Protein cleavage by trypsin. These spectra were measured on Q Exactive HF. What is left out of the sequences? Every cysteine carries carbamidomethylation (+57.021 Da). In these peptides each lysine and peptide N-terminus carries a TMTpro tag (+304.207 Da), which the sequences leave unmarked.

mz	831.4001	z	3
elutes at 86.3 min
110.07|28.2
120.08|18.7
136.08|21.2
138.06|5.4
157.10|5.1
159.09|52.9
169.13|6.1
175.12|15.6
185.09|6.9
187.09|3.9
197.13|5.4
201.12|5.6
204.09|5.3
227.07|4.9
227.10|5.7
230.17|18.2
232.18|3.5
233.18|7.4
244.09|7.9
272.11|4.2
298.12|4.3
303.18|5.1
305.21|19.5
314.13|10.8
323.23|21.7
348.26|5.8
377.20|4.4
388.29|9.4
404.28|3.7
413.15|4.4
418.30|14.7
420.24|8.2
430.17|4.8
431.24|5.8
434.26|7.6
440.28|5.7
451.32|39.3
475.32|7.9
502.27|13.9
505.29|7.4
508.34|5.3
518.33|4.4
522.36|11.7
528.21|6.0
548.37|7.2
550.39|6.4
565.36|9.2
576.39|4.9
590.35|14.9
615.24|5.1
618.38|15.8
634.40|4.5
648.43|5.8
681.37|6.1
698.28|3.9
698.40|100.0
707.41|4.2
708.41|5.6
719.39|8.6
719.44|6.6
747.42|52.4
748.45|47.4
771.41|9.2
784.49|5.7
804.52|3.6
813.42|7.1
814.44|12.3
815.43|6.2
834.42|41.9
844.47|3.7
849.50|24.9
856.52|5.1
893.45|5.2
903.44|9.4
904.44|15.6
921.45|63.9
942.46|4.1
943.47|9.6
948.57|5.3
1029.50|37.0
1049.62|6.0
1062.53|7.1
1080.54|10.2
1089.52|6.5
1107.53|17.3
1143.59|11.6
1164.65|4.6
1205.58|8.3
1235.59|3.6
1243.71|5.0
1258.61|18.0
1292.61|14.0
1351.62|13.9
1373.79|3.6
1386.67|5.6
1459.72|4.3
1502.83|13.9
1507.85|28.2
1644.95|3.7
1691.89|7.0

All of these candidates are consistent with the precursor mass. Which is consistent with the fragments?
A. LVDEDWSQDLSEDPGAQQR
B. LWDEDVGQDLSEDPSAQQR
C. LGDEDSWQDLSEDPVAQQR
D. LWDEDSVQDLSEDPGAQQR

C; LGDEDSWQDLSEDPVAQQR.

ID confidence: 0.99
Fragment annotation:
159.09: immonium W
175.12: y1+
303.18: y2+
305.21: whole tag
418.30: b1+
430.17: int. WQD
431.24: y3+
475.32: b2+
502.27: y4+
590.35: b3+
681.37: y6-NH3+
698.40: y6+
719.39: b4+
813.42: y7+
834.42: b5+
893.45: a6+
903.44: b6-H2O+
921.45: b6+
942.46: y8+
1029.50: y9+
1089.52: b7-H2O+
1107.53: b7+
1235.59: b8+